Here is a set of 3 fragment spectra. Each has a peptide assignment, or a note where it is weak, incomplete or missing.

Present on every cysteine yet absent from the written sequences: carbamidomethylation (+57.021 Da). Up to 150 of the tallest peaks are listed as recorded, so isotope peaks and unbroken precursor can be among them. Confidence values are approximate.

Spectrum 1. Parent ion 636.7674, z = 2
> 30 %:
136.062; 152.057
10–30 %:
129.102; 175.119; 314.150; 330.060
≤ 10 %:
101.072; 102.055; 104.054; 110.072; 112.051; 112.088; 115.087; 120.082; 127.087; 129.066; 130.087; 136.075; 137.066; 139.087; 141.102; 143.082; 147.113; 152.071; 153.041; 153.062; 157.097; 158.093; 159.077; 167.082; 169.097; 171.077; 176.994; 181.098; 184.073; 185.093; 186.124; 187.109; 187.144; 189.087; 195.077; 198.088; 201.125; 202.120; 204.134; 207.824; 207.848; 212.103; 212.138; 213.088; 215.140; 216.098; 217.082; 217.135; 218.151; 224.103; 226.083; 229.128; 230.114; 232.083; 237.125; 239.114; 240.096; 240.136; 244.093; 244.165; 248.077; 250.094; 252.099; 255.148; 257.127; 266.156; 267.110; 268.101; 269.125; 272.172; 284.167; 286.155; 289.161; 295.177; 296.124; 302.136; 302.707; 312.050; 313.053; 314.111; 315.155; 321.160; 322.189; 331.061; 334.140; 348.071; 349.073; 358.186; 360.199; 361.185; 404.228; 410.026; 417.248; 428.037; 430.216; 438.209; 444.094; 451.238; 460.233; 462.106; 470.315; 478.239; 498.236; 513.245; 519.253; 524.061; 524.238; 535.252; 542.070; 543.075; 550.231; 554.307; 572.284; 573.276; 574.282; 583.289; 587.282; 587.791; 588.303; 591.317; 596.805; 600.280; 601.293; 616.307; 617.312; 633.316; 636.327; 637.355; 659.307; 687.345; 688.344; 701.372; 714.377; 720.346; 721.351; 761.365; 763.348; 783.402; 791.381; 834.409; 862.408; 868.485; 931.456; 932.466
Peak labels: 101.072 is imm(Q) | 112.088 is imm(R-NH3) | 120.082 is imm(F) | 158.093 is y1-NH3 | 175.119 is y1 | 244.093 is b3-H3PO4 | 286.155 is y2-NH3 | 404.228 is y3 | 519.253 is y4 | 616.307 is y5 | 617.312 is y5 isotope | 687.345 is y6 | 688.344 is y6 isotope | 834.409 is y7 | 931.456 is y8
Candidate: SSS[Phospho]PFAPDTQR
Probability: 50%
Other contenders: SS[Phospho]SPFAPDTQR (prob. 20%); S[Phospho]SSPFAPDTQR (prob. 20%)
These differ only in where the modification sits.
Protein: Swi4 (NCU07246, Q7RW59); Location: 449-459; Organism: Neurospora crassa

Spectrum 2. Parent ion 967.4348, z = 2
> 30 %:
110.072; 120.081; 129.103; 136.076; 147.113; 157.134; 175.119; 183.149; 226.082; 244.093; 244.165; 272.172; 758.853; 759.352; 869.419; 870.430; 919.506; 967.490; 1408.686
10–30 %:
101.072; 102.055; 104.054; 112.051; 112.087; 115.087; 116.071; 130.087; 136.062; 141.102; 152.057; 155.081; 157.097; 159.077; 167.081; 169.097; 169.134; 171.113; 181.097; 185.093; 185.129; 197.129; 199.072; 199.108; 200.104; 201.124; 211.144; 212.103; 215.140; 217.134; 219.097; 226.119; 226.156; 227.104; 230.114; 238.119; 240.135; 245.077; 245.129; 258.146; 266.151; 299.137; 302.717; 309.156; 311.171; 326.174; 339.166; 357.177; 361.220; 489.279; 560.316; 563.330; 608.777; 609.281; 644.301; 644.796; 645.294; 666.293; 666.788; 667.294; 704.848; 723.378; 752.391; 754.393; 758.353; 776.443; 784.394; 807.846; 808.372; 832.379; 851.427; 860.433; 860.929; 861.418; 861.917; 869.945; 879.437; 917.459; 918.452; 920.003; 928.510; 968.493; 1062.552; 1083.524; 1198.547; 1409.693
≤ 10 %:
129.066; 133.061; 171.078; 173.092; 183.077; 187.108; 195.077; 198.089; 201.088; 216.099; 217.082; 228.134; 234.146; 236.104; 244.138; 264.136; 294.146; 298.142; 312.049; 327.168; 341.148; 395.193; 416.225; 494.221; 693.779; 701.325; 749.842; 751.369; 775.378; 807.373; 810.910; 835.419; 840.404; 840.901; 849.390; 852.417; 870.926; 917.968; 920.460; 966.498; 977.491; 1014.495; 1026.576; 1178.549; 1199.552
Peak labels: 101.072 is imm(Q) | 102.055 is a1 | 112.087 is imm(R-NH3) | 136.076 is imm(Y) | 175.119 is y1 | 216.099 is a2 | 226.082 is b2-H2O | 244.093 is b2 | 326.174 is int(PLD) | 339.166 is b3-H2O | 357.177 is b3 | 361.220 is y3 | 489.279 is y4 | 560.316 is y5 | 704.848 is y12-H3PO4²⁺ | 723.378 is y6 | 1014.495 is y8 | 1083.524 is y9-H3PO4 | 1198.547 is y10-H3PO4 | 1199.552 is y10-H3PO4 isotope | 1408.686 is y12-H3PO4 | 1409.693 is y12-H3PO4 isotope
Candidate: ENLAPLDS[Phospho]YQYAQSVR
Probability: 99%
Other contenders: -
Monoisotopic mass: 1932.8619 Da; Error: -3.5 ppm; Protein: Sulfate transporter (NCU02632, Q7SDH8); Location: 80-95; Organism: Neurospora crassa; Stretches of unproven order: E1-N2, A4-S8, Y9-Q10, S14-V15

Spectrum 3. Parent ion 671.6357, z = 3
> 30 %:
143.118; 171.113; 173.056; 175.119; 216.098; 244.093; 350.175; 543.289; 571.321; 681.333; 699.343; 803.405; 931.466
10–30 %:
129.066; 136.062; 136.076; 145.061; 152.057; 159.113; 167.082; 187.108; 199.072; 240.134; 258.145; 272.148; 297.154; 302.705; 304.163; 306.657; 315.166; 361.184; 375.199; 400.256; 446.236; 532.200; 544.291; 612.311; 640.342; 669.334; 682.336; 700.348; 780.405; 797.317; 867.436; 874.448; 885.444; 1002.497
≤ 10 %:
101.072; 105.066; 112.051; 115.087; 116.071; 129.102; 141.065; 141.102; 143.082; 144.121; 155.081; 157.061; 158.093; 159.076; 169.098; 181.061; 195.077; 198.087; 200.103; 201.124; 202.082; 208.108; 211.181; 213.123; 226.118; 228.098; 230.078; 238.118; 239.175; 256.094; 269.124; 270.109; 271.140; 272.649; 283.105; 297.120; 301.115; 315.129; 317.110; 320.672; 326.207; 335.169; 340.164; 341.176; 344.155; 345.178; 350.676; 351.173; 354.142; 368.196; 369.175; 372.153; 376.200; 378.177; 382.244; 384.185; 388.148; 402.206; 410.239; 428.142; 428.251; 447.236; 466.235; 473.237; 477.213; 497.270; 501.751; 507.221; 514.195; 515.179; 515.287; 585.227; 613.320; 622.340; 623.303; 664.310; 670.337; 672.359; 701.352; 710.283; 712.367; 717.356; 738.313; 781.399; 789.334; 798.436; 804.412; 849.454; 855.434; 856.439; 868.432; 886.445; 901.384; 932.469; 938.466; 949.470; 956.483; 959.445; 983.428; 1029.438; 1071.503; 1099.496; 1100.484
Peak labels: 101.072 is imm(Q) | 115.087 is int(AA-CO) | 141.065 is int(AS-H2O) | 141.102 is int(PA-CO) | 143.082 is int(AA) | 143.118 is a2 | 144.121 is a2 isotope | 145.061 is int(SG) | 158.093 is y1-NH3 | 159.076 is int(AS) | 159.113 is int(SV-CO) | 169.098 is int(PA) | 171.113 is b2 | 175.119 is y1 | 187.108 is int(SV) | 198.087 is int(SQ-H2O) | 201.124 is int(LS) | 202.082 is int(SN) | 216.098 is int(SQ) | 230.078 is int(ND) | 240.134 is b3-H2O | 258.145 is b3 | 272.148 is y5²⁺ | 272.649 is y5²⁺ isotope | 297.154 is b4-H2O | 301.115 is int(NDA) | 304.163 is y2 | 306.657 is y6-H3PO4²⁺ | 315.166 is b4 | 317.110 is int(SND) | 345.178 is int(SGLS) | 350.175 is y7-H3PO4²⁺ | 350.676 is y7-H3PO4²⁺ isotope | 369.175 is int(PAAE) | 375.199 is y3 | 376.200 is y3 isotope | 388.148 is int(SNDA) | 400.256 is a5 | 410.239 is b5-H2O | 428.251 is b5 | 446.236 is y4 | 447.236 is y4 isotope | 497.270 is b6-H2O | 515.287 is b6 | 543.289 is y5 | 544.291 is y5 isotope | 612.311 is y6-H3PO4 | 613.320 is y6-H3PO4 isotope | 699.343 is y7-H3PO4 | 700.348 is y7-H3PO4 isotope | 701.352 is y7-H3PO4 2nd isotope | 710.283 is y6 | 712.367 is b8-H2O | 797.317 is y7 | 885.444 is y9-H3PO4 | 886.445 is y9-H3PO4 isotope | 956.483 is y10-H3PO4 | 959.445 is b10 | 983.428 is y9 | 1071.503 is y11-H3PO4 | 1099.496 is b12-H2O | 1100.484 is b12-NH3
Candidate: GLSGLSQSNDASVSS[Phospho]PAAER
Probability: 99%
Other contenders: -
Monoisotopic mass: 2011.8848 Da; Error: +0.2 ppm; Protein: Translation initiation factor 4E (NCU03717, Q7S7Y2); Location: 11-30; Organism: Neurospora crassa; Stretches of unproven order: G1-L2, Q7-D10, S12-V13

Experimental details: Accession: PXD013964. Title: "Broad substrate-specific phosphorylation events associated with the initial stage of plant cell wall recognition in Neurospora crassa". The sample material stems from Neurospora crassa. Protein digestion was performed with trypsin. Recorded on Q Exactive.